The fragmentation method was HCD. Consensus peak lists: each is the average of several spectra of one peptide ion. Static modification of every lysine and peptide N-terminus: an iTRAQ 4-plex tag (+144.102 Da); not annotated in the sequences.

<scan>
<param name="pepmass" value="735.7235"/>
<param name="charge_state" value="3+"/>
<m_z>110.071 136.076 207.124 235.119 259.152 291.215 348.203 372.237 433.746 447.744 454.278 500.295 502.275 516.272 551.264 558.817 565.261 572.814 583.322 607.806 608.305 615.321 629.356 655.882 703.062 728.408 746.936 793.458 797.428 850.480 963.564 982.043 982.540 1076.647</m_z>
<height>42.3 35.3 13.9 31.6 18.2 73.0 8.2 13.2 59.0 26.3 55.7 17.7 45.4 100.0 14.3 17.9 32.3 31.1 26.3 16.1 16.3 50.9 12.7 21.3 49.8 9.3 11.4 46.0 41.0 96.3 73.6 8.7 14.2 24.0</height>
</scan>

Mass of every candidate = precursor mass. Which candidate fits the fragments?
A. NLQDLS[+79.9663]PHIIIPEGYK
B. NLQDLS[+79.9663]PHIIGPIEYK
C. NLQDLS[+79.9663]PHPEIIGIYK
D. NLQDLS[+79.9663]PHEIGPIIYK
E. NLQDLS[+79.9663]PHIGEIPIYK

Which one? B, NLQDLS[+79.9663]PHIIGPIEYK.

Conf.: 99%
Peak annotations: immonium H at 110.071, immonium Y at 136.076, int. PH-CO at 207.124, int. PH at 235.119, b1 at 259.152, y1 at 291.215, int. PHI at 348.203, b2 at 372.237, y2 at 454.278, b3 at 500.295, b8-H3PO4++ at 516.272, b8++ at 565.261, b9-H3PO4++ at 572.814, y3 at 583.322, b4 at 615.321, b10-H3PO4++ at 629.356, y10++ at 655.882, parent-H3PO4+++ at 703.062, b5 at 728.408, y12-H3PO4++ at 746.936, y5 at 793.458, b6-H3PO4 at 797.428, y6 at 850.480, y7 at 963.564, y8 at 1076.647